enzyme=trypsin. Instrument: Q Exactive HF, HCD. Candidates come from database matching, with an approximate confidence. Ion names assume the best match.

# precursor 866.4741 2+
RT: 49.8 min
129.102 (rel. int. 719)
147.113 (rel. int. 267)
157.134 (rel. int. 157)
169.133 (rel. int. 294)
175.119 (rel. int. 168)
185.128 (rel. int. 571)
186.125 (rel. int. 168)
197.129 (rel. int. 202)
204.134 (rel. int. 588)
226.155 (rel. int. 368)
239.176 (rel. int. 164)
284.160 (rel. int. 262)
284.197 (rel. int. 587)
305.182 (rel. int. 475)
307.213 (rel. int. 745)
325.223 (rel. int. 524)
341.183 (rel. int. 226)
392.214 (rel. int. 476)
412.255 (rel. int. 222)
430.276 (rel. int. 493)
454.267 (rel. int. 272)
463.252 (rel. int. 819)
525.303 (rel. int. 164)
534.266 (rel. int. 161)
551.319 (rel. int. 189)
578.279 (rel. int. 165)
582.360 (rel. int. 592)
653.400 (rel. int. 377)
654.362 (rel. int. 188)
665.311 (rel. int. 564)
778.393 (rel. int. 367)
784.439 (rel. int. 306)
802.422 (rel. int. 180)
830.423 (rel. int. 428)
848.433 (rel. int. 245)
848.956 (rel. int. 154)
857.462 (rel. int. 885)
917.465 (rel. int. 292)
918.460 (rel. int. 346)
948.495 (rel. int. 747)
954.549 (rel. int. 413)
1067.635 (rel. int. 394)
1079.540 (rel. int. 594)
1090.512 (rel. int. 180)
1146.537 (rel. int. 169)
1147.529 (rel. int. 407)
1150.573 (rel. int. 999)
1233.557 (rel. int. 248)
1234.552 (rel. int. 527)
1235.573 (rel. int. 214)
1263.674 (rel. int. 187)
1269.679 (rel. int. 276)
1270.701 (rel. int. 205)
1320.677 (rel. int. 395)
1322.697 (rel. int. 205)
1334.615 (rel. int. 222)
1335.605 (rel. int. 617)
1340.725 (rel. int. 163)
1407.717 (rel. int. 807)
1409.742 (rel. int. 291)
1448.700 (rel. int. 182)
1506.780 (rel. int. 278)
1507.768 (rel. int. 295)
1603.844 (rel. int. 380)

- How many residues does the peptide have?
  The peptide has 18 residues.

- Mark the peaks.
  129.102: y1-H2O+
147.113: y1+
157.134: internal IA-CO
169.133: internal PV-CO
185.128: internal IA
186.125: y2-H2O+
197.129: internal PV
204.134: y2+
226.155: b2+
284.160: internal PVS
284.197: internal GLI
305.182: y3+
307.213: b3-H2O+
325.223: b3+
341.183: internal PVSG
392.214: y4+
412.255: b4+
454.267: internal PVSGI
463.252: y5+
525.303: internal PVSGIA
578.279: y6+
582.360: b6+
653.400: b7+
665.311: y7+
778.393: y8+
784.439: b8+
802.422: y17++
857.462: parent-H2O++
948.495: y10+
954.549: b10+
1067.635: b11+
1079.540: y11+
1150.573: y12+
1263.674: y13+
1269.679: b13+
1320.677: y14+
1340.725: b14+
1407.717: y15+
1409.742: b15-H2O+
1506.780: y16+
1603.844: y17+

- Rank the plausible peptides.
  * KPVSGIAMGLISDASTGK (very likely, 90%)

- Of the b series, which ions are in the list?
  b2, b3, b4, b6, b7, b8, b10, b11, b13 and b14.

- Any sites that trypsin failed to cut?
  No missed cleavages.

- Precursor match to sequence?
  The m/z should be 866.4691 in theory, so the error is +5.8 ppm.